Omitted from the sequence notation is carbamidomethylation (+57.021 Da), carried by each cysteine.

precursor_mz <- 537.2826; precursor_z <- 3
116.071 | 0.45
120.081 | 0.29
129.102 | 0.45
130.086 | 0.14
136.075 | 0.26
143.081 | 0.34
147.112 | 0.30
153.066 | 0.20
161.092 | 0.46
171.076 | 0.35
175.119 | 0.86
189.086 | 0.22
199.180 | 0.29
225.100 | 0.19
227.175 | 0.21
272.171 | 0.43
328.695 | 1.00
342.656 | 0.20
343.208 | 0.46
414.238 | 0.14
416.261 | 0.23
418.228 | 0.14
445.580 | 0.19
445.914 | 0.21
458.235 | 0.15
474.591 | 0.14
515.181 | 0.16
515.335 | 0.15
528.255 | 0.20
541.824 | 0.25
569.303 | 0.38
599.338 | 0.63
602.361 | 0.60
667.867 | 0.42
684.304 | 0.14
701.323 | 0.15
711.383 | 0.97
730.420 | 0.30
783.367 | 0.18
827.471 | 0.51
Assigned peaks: 175.119 (y1) | 416.261 (y3) | 602.361 (y5) | 730.420 (y6) | 827.471 (y7) | 414.238 (y7(2+)) | 541.824 (y9(2+)) | 599.338 (y10(2+)) | 667.867 (y11(2+)) | 445.580 (y11(3+)) | 711.383 (y12(2+)) | 474.591 (y12(3+)) | 189.086 (b2) | 684.304 (b6) | 342.656 (b6(2+)) | 783.367 (b7) | 171.076 (b2-18) | 161.092 (a2) | 225.100 (internal SH) | 445.914 (y11(3+) M+1)
Putative peptide: STSHDRVPQSVQIR
Confidence: very strong
Formula: C66H112N24O23
Monoisotopic mass: 1608.8332 Da
Precursor error: -4.5 ppm
Share of listed intensity explained: 54%
Cleavages seen: 10 of 13
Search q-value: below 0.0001
Species: Mus musculus
Neutral mass: 1608.826 Da
Residues whose order the peaks leave open: S1-T2, S10-V11, Q12-I13

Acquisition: Biological source: Mus musculus. Experimental condition: material: whole brain lysate immunoprecipitate; treatment: anti-Gαo IP, GDP; dose: 100 µM nucleotide; extract: gel plug in-gel tryptic digest. Proteolytic enzyme: trypsin. Instrument and fragmentation method: Q Exactive Plus, HCD.